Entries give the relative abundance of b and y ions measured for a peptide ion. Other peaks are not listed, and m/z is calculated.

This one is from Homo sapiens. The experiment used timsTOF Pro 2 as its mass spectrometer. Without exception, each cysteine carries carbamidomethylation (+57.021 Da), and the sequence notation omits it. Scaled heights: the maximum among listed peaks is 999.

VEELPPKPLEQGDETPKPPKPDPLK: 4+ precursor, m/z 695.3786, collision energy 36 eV
{"mz": 229.118, "int": 642} [b2]
{"mz": 357.250, "int": 676} [y3]
{"mz": 358.161, "int": 458} [b3]
{"mz": 471.245, "int": 458} [b4]
{"mz": 558.842, "int": 402} [y10^2]
{"mz": 569.329, "int": 458} [y5]
{"mz": 697.424, "int": 237} [y6]
{"mz": 781.391, "int": 484} [b14^2]
{"mz": 794.477, "int": 315} [y7]
{"mz": 823.941, "int": 721} [y15^2]
{"mz": 888.462, "int": 999} [y16^2]
{"mz": 891.530, "int": 413} [y8]
{"mz": 993.531, "int": 368} [y18^2]
{"mz": 1217.725, "int": 285} [y11]

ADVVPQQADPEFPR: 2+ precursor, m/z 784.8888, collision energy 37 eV
{"mz": 272.172, "int": 350} [y2]
{"mz": 286.140, "int": 439} [b3]
{"mz": 385.208, "int": 657} [b4]
{"mz": 419.240, "int": 150} [y3]
{"mz": 482.261, "int": 439} [b5]
{"mz": 645.336, "int": 500} [y5]
{"mz": 738.378, "int": 321} [b7]
{"mz": 760.362, "int": 396} [y6]
{"mz": 809.415, "int": 375} [b8]
{"mz": 831.400, "int": 432} [y7]
{"mz": 924.442, "int": 243} [b9]
{"mz": 959.458, "int": 453} [y8]
{"mz": 1021.495, "int": 289} [b10]
{"mz": 1087.517, "int": 446} [y9]
{"mz": 1150.537, "int": 342} [b11]
{"mz": 1184.569, "int": 999} [y10]
{"mz": 1283.638, "int": 111} [y11]
{"mz": 1297.606, "int": 339} [b12]

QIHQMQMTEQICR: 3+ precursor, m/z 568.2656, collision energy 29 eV
{"mz": 319.658, "int": 671} [b5^2]
{"mz": 335.150, "int": 656} [y2]
{"mz": 379.209, "int": 505} [b3]
{"mz": 403.695, "int": 728} [y6^2]
{"mz": 448.234, "int": 686} [y3]
{"mz": 507.267, "int": 264} [b4]
{"mz": 576.292, "int": 999} [y4]
{"mz": 628.282, "int": 648} [b10^2]
{"mz": 638.308, "int": 268} [b5]
{"mz": 705.335, "int": 961} [y5]
{"mz": 766.366, "int": 709} [b6]
{"mz": 806.383, "int": 494} [y6]
{"mz": 897.407, "int": 79} [b7]
{"mz": 937.423, "int": 279} [y7]

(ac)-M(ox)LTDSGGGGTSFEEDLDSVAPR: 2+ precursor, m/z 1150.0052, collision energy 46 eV
{"mz": 272.172, "int": 479} [y2]
{"mz": 303.137, "int": 523} [b2]
{"mz": 343.209, "int": 358} [y3]
{"mz": 404.185, "int": 597} [b3]
{"mz": 529.309, "int": 999} [y5]
{"mz": 606.244, "int": 627} [b5]
{"mz": 644.336, "int": 579} [y6]
{"mz": 663.265, "int": 704} [b6]
{"mz": 720.287, "int": 494} [b7]
{"mz": 834.330, "int": 284} [b9]
{"mz": 1465.681, "int": 251} [y13]
{"mz": 1522.702, "int": 221} [y14]

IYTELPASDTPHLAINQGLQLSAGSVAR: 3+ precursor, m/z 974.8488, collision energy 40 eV
{"mz": 378.202, "int": 399} [b3]
{"mz": 489.278, "int": 332} [y5]
{"mz": 507.245, "int": 385} [b4]
{"mz": 560.315, "int": 413} [y6]
{"mz": 593.831, "int": 448} [y12^2]
{"mz": 620.329, "int": 999} [b5]
{"mz": 647.347, "int": 477} [y7]
{"mz": 717.382, "int": 402} [b6]
{"mz": 760.431, "int": 522} [y8]
{"mz": 788.419, "int": 236} [b7]
{"mz": 875.451, "int": 325} [b8]
{"mz": 888.490, "int": 540} [y9]
{"mz": 961.486, "int": 388} [b18^2]
{"mz": 967.034, "int": 572} [y19^2]
{"mz": 990.478, "int": 293} [b9]
{"mz": 1018.028, "int": 579} [b19^2]
{"mz": 1024.548, "int": 353} [y20^2]
{"mz": 1058.595, "int": 328} [y11]
{"mz": 1082.058, "int": 791} [b20^2]
{"mz": 1091.526, "int": 311} [b10]
{"mz": 1152.109, "int": 477} [y23^2]
{"mz": 1323.696, "int": 318} [y26^2]

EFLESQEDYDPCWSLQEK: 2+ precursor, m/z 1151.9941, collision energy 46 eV
{"mz": 276.155, "int": 671} [y2]
{"mz": 390.202, "int": 666} [b3]
{"mz": 404.214, "int": 349} [y3]
{"mz": 517.298, "int": 999} [y4]
{"mz": 519.245, "int": 719} [b4]
{"mz": 604.330, "int": 650} [y5]
{"mz": 606.277, "int": 618} [b5]
{"mz": 734.336, "int": 585} [b6]
{"mz": 790.409, "int": 575} [y6]
{"mz": 863.378, "int": 585} [b7]
{"mz": 978.405, "int": 306} [b8]
{"mz": 1047.493, "int": 913} [y8]
{"mz": 1141.468, "int": 59} [b9]
{"mz": 1162.520, "int": 462} [y9]
{"mz": 1256.495, "int": 349} [b10]
{"mz": 1440.610, "int": 446} [y11]

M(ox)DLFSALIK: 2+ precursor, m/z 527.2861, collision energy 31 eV
{"mz": 260.197, "int": 760} [y2]
{"mz": 444.318, "int": 534} [y4]
{"mz": 531.350, "int": 409} [y5]
{"mz": 678.419, "int": 999} [y6]
{"mz": 791.503, "int": 295} [y7]
{"mz": 794.375, "int": 312} [b7]
{"mz": 906.529, "int": 477} [y8]

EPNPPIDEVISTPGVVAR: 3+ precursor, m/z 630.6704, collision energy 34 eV
{"mz": 341.146, "int": 690} [b3]
{"mz": 501.314, "int": 451} [y5]
{"mz": 535.251, "int": 605} [b5]
{"mz": 598.367, "int": 999} [y6]
{"mz": 699.415, "int": 570} [y7]
{"mz": 786.447, "int": 217} [y8]
{"mz": 892.405, "int": 615} [b8]
{"mz": 899.531, "int": 791} [y9]
{"mz": 991.473, "int": 911} [b9]
{"mz": 1104.557, "int": 310} [b10]

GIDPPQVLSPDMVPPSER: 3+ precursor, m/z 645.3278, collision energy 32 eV
{"mz": 488.246, "int": 999} [y4]
{"mz": 585.299, "int": 879} [y5]
{"mz": 684.367, "int": 873} [y6]
{"mz": 707.372, "int": 819} [b7]
{"mz": 815.408, "int": 839} [y7]
{"mz": 907.488, "int": 306} [b9]
{"mz": 1119.568, "int": 506} [b11]

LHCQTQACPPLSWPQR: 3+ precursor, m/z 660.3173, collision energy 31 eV
{"mz": 384.677, "int": 134} [b6^2]
{"mz": 400.230, "int": 718} [y3]
{"mz": 411.181, "int": 411} [b3]
{"mz": 420.195, "int": 999} [b7^2]
{"mz": 490.769, "int": 760} [y8^2]
{"mz": 539.240, "int": 667} [b4]
{"mz": 548.737, "int": 613} [b9^2]
{"mz": 570.785, "int": 684} [y9^2]
{"mz": 586.310, "int": 659} [y4]
{"mz": 640.287, "int": 890} [b5]
{"mz": 653.805, "int": 667} [b11^2]
{"mz": 673.342, "int": 806} [y5]
{"mz": 768.346, "int": 777} [b6]
{"mz": 786.426, "int": 374} [y6]
{"mz": 838.887, "int": 222} [b14^2]
{"mz": 839.383, "int": 709} [b7]
{"mz": 883.478, "int": 558} [y7]
{"mz": 980.531, "int": 516} [y8]
{"mz": 999.414, "int": 445} [b8]
{"mz": 1096.466, "int": 592} [b9]
{"mz": 1140.562, "int": 378} [y9]
{"mz": 1211.599, "int": 361} [y10]

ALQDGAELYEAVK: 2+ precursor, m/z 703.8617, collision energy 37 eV
{"mz": 313.187, "int": 327} [b3]
{"mz": 317.218, "int": 320} [y3]
{"mz": 428.214, "int": 630} [b4]
{"mz": 446.261, "int": 999} [y4]
{"mz": 609.324, "int": 745} [y5]
{"mz": 722.408, "int": 519} [y6]
{"mz": 851.451, "int": 613} [y7]
{"mz": 922.488, "int": 425} [y8]
{"mz": 979.509, "int": 303} [y9]
{"mz": 1094.536, "int": 522} [y10]
{"mz": 1222.595, "int": 341} [y11]

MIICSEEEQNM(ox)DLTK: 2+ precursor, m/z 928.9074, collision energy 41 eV
{"mz": 245.132, "int": 800} [b2]
{"mz": 358.216, "int": 638} [b3]
{"mz": 361.245, "int": 706} [y3]
{"mz": 476.271, "int": 999} [y4]
{"mz": 518.247, "int": 497} [b4]
{"mz": 605.279, "int": 272} [b5]
{"mz": 623.307, "int": 387} [y5]
{"mz": 734.321, "int": 727} [b6]
{"mz": 737.350, "int": 905} [y6]
{"mz": 863.364, "int": 559} [b7]
{"mz": 865.408, "int": 152} [y7]
{"mz": 994.451, "int": 209} [y8]
{"mz": 1120.465, "int": 324} [b9]
{"mz": 1123.494, "int": 403} [y9]
{"mz": 1234.508, "int": 476} [b10]
{"mz": 1252.536, "int": 387} [y10]
{"mz": 1499.599, "int": 586} [y12]
{"mz": 1612.683, "int": 559} [y13]

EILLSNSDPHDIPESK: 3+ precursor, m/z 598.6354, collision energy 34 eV
{"mz": 243.134, "int": 259} [b2]
{"mz": 363.187, "int": 286} [y3]
{"mz": 413.209, "int": 436} [y7^2]
{"mz": 460.240, "int": 311} [y4]
{"mz": 519.249, "int": 445} [y9^2]
{"mz": 562.765, "int": 309} [y10^2]
{"mz": 573.324, "int": 179} [y5]
{"mz": 611.291, "int": 999} [b11^2]
{"mz": 663.302, "int": 485} [y12^2]
{"mz": 688.351, "int": 168} [y6]
{"mz": 719.844, "int": 304} [y13^2]
{"mz": 825.410, "int": 228} [y7]
{"mz": 922.463, "int": 201} [y8]
{"mz": 1325.597, "int": 221} [y12]

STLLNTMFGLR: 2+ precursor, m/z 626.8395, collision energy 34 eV
{"mz": 288.203, "int": 853} [y2]
{"mz": 302.171, "int": 777} [b3]
{"mz": 345.224, "int": 526} [y3]
{"mz": 492.293, "int": 713} [y4]
{"mz": 529.298, "int": 654} [b5]
{"mz": 623.333, "int": 508} [y5]
{"mz": 724.381, "int": 999} [y6]
{"mz": 838.424, "int": 905} [y7]
{"mz": 951.508, "int": 456} [y8]
{"mz": 1064.592, "int": 508} [y9]